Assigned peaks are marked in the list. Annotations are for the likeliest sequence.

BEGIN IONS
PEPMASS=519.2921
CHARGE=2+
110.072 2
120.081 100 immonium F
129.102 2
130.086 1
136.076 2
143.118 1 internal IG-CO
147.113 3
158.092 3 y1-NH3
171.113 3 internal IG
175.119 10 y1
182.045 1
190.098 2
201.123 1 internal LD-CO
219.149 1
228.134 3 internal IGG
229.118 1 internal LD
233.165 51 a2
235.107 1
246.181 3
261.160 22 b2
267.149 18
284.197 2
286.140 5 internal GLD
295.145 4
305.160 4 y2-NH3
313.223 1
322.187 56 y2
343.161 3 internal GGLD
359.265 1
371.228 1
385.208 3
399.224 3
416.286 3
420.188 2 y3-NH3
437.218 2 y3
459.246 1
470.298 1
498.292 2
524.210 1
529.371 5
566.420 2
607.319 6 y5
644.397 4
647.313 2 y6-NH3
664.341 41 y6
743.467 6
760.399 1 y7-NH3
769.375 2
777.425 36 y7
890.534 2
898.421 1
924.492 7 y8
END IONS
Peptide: LFIGGLDFR (99%)
Calculated monoisotopic mass: 1036.5706 Da
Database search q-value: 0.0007
Residues the ladder does not order: G5-L6

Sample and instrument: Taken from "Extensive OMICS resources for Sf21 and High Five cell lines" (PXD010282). Organisms in this study: Spodoptera frugiperda and Trichoplusia ni. enzyme=trypsin. The peak lists were processed by MaxQuant, which moves fragments of known charge to their 1+ m/z.